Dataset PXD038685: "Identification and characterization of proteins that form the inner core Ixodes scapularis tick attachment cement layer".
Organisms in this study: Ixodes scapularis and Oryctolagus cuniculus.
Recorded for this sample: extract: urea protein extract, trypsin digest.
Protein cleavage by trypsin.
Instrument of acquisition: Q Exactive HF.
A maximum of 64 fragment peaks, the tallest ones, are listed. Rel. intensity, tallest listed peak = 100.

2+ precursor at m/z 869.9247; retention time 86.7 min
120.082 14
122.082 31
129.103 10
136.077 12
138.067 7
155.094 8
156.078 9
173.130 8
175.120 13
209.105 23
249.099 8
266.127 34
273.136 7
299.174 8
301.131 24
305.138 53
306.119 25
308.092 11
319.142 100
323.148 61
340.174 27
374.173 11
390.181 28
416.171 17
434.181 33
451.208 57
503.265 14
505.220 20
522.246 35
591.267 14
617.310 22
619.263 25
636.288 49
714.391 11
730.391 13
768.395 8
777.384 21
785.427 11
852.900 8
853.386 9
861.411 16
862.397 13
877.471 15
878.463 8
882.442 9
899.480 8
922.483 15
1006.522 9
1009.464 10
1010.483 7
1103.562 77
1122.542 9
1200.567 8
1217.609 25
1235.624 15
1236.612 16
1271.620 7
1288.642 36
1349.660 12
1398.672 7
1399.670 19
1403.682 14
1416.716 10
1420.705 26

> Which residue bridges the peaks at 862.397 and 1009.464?
Spacing 147.067 -> phenylalanine (F), residue mass 147.068.

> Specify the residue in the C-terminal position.
Tyrosine, written Y.

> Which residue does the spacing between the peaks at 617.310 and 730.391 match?
Observed difference: 113.081. Matching residue: leucine or isoleucine (L/I). Residue mass: 113.084.

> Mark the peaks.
{"120.082": "immonium F", "136.077": "immonium Y", "209.105": "AH internal", "266.127": "HQ internal", "299.174": "NLA internal", "301.131": "y2-H2O", "305.138": "b3-H2O", "306.119": "b3-NH3", "319.142": "y2", "323.148": "b3", "374.173": "PEF internal", "390.181": "y3", "434.181": "b4-NH3", "451.208": "b4", "503.265": "y4", "505.220": "b5-NH3", "522.246": "b5", "617.310": "y5", "619.263": "b6-NH3", "636.288": "b6", "714.391": "PEFLNL internal", "730.391": "y6", "777.384": "y13^2", "861.411": "prec-NH3^2", "862.397": "b8", "877.471": "y7", "1009.464": "b9", "1103.562": "y9", "1122.542": "b10", "1200.567": "y10-NH3", "1217.609": "y10", "1271.620": "y11-NH3", "1288.642": "y11", "1349.660": "b12", "1399.670": "y12-NH3", "1403.682": "b13-NH3", "1416.716": "y12", "1420.705": "b13"}

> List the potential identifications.
ANHQANPEFLNLAHY
Estimated confidence: near certain, 99%
Alternatives: nothing close

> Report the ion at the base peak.
m/z 319.142 represents y2, namely the last 2 residues (HY), charge 1+.

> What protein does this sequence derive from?
Salivary cystatin-L (IscW_ISCW018603, B7PKZ2, Ixodes scapularis), residues 30 to 44 (shared; other genes: 1).

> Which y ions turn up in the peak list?
y2, y3, y4, y5, y6, y7, y9, y10, y11, y12 and y13.

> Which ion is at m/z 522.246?
The signal at m/z 522.246 is annotated b5: the first 5 residues (ANHQA), charge 1+.